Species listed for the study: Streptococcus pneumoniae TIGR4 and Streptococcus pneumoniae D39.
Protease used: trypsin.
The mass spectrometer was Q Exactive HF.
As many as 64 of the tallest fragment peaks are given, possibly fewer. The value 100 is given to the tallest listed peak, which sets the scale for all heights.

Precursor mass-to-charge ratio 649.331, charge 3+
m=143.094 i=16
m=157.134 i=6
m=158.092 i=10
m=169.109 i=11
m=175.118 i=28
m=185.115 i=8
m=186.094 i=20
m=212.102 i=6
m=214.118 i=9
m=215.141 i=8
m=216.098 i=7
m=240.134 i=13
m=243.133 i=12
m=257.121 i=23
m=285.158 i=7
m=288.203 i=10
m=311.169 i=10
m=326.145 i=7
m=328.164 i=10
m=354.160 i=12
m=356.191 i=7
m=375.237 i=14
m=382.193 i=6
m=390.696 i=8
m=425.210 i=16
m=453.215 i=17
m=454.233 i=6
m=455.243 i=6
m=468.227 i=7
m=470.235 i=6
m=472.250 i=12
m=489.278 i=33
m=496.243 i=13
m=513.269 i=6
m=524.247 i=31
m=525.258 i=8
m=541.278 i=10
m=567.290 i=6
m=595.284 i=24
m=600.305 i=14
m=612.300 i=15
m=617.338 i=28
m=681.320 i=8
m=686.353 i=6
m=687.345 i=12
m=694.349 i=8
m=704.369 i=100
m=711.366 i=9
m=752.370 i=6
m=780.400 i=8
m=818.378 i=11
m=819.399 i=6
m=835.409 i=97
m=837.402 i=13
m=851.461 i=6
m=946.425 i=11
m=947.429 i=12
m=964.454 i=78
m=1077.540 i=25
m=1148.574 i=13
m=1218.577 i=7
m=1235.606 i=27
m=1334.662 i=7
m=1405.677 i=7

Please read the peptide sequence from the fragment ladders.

In neutral form, the 3+ precursor at m/z 649.331 has a mass of 1944.971 Da.

y ladder from the C-terminus, baseline water + proton = 19.018:
y1 175.118: +156.100 = R
y2 288.203: +113.085 = L/I
y3 375.237: +87.034 = S
y4 489.278: +114.041 = N
y5 617.338: +128.060 = Q
y6 704.369: +87.031 = S
y7 835.409: +131.040 = M
y8 964.454: +129.045 = E
y9 1077.540: +113.086 = L/I
y10 1148.574: +71.034 = A
y11 1235.606: +87.032 = S
y12 1334.662: +99.056 = V
Interval from the last y ion to the full peptide (MH+): 611.32 = an unread stretch

b-ion ladder, read starting at the N-terminus, from a single proton (1.007):
b? 257.121: +256.114 = possibly Q + Q
b? 328.164: +71.043 = A
b? 541.278: +213.114 = a gap that could be G + R, or N + V
b? 612.300: +71.022 = A
b? 711.366: +99.066 = V

What the steps support is {256.114}A{213.114}AVSALEMSQNSLR; they leave the rest open. Any L could be I.

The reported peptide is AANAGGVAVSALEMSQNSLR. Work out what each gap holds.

256.114: AAN, 256.117 by calculation
213.114: GGV, 213.111 by calculation
Whole peptide: calculated 1944.969 Da, measured 1944.971.

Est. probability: 99%
Fragment matches:
y6+	704.369
y7+	835.409
y8+	964.454
y4+	489.278
b7-NH3+	524.247
y1+	175.118
y5+	617.338
y11+	1235.606
y9+	1077.540
b8-NH3+	595.284
b3+	257.121
b8+	612.300
y3+	375.237
y5-NH3+	600.305
y10+	1148.574
y6-NH3+	687.345
y4-NH3+	472.250
internal LE	243.133
y8-NH3+	947.429
y8-H2O+	946.425
y7-NH3+	818.378
y2+	288.203
y1-NH3+	158.092
b7+	541.278
b4+	328.164
b9+	711.366
internal GGV	214.118
b9-NH3+	694.349
b10-H2O+	780.400
internal LE-CO	215.141
y12+	1334.662
y11-NH3+	1218.577
internal SQ	216.098
internal AGGV	285.158
y6-H2O+	686.353